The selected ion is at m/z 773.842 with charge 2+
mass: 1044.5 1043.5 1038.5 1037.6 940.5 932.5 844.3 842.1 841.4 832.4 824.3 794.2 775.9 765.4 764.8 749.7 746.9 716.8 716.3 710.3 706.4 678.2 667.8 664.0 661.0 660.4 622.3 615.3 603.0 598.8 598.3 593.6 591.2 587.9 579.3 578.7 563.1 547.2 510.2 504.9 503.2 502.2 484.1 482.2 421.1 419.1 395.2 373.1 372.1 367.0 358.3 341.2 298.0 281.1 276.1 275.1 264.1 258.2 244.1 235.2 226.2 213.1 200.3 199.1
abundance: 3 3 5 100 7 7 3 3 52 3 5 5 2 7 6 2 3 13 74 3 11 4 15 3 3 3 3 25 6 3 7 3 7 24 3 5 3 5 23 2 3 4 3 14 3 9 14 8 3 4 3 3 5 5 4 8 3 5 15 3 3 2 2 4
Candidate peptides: {"DPC[+57.0215]HPVPEPC[+57.0215]NPK": "confident"}
Monoisotopic mass: 1545.6704 Da | Share of listed intensity explained: 68% | Bonds covered: 9 of 12 | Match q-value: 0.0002 | Stretches of unproven order: P7-E8, P9-C10, P12-K13
Fragment annotation: 213.1 b2, 226.2 y2-H2O, 244.1 y2, 341.2 y3-NH3, 358.3 y3, 373.1 b3, 482.2 a4, 510.2 b4, 579.3 a5, 587.9 y10++, 598.3 y5-NH3, 615.3 y5, 667.8 y11++, 706.4 b6, 716.3 y12++, 841.4 y7, 932.5 b8, 940.5 y8, 1037.6 y9, 1038.5 y9 isotope

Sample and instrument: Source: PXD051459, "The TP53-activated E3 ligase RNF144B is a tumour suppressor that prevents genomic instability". The sample analysed here came from Mus musculus. Recorded for this sample: material: oncogene-expressing (E1A, HRas G12V) mouse embryonic fibroblasts; genotype: control shRNA (Renilla); medium: DMEM with 10% FBS. The peptides result from digestion with trypsin. The spectra come from Orbitrap Eclipse, and fragmentation was by HCD. Fragments were measured at unit resolution, so match them within 0.5 m/z.